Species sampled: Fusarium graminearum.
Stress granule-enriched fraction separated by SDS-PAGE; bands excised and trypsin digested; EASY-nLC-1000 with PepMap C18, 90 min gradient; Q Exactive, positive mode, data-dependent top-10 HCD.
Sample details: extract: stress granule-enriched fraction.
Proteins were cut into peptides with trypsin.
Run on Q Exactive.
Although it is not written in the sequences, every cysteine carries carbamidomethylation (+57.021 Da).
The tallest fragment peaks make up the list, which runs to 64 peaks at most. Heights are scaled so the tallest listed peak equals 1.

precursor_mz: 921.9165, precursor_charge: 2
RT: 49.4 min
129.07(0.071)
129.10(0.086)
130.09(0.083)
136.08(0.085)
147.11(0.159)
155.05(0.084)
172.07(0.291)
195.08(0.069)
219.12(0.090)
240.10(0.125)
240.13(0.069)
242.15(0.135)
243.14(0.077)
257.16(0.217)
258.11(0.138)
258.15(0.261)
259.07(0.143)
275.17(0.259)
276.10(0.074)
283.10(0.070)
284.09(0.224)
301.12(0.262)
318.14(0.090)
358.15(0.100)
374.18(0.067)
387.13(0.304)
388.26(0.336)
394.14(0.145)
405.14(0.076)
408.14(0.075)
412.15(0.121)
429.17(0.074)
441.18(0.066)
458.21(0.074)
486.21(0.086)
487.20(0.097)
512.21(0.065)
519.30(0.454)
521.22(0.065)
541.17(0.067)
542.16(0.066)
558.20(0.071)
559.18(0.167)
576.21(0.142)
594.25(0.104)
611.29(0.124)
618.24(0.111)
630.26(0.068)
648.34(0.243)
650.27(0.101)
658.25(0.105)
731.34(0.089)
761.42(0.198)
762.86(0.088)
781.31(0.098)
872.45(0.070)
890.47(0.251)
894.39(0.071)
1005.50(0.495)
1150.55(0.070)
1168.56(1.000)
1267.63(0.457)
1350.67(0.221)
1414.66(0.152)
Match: GNEQM(+15.99)VYDELEMLQK
Confidence: 0.99
Mods: oxidation on M5
Matched intensity: 80%
Cleavages seen: 13 of 14
Measured neutral mass: 1841.818 Da
Order not fixed by the main ion series: G1-N2
Fragment annotation:
y1-H2O	129.10
y1-NH3	130.09
Y immonium	136.08
y1	147.11
b2-NH3	155.05
b2	172.07
EQ-H2O internal	240.10
LQ internal	242.15
EL internal	243.14
y2-H2O	257.16
EQ internal	258.11
y2-NH3	258.15
y2	275.17
QM(+15.99) internal	276.10
b3-H2O	283.10
b3-NH3	284.09
b3	301.12
LEM internal	374.18
EQM(+15.99)-H2O internal	387.13
y3	388.26
EQM(+15.99) internal	405.14
YDE internal	408.14
b4-NH3	412.15
b4	429.17
DELE internal	487.20
b5-CH4SO	512.21
y4	519.30
b5-H2O	558.20
b5-NH3	559.18
b5	576.21
y5	648.34
b6-NH3	658.25
y6	761.42
y12-H2O++	762.86
y7-H2O	872.45
y7	890.47
y8	1005.50
y9-H2O	1150.55
y9	1168.56
y10	1267.63
y11-CH4SO	1350.67
y11	1414.66